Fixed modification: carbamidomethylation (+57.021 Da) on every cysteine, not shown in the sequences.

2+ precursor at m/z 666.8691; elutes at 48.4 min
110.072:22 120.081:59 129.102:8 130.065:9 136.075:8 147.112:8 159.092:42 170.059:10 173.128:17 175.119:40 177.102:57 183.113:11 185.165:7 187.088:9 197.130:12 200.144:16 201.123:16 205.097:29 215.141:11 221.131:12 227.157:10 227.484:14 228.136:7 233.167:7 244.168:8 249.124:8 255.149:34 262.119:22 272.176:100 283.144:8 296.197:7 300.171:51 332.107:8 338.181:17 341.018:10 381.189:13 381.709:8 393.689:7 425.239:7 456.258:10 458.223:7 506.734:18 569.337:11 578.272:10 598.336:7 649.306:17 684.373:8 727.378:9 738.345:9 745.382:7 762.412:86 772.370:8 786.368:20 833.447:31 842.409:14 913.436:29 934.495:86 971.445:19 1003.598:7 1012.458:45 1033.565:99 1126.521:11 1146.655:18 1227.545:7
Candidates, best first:
1. WLVTAPVVEYR, almost certain
Modified residues: none | Chemical formula: C64H97N15O16 | Theoretical neutral mass: 1331.7238 Da | Mass error: -0.1 ppm | Explained intensity: 49% | Bond coverage: 7 of 10 | Stretches of unproven order: P6-E9
Marked peaks: 272.176 is a2, 1033.565 is y9, 934.495 is y8, 762.412 is y6, 300.171 is b2, 159.092 is W immonium, 175.119 is y1, 833.447 is y7, 1146.655 is y10, 173.128 is internal VT-CO, 338.181 is y2, 201.123 is internal VT, 197.130 is internal PV, 183.113 is internal VT-H2O, 136.075 is Y immonium, 381.709 is y6++, 296.197 is internal PVV, 425.239 is internal PVVE, 745.382 is y6-NH3
Probably co-isolated: GFGFITFTNPEHASNAMR, charge 3, m/z 666.32; its peaks: 205.097 is b2, 262.119 is b3, 578.272 is y5, 649.306 is y6, 786.368 is y7, 1012.458 is y9, 1227.545 is y11

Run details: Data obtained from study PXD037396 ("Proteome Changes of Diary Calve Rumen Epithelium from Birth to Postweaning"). Taxon: Bos taurus. Conditions of this sample: strain: Holstein; material: rumen epithelium. Digestion was done with trypsin. Instrument: Q Exactive HF, HCD.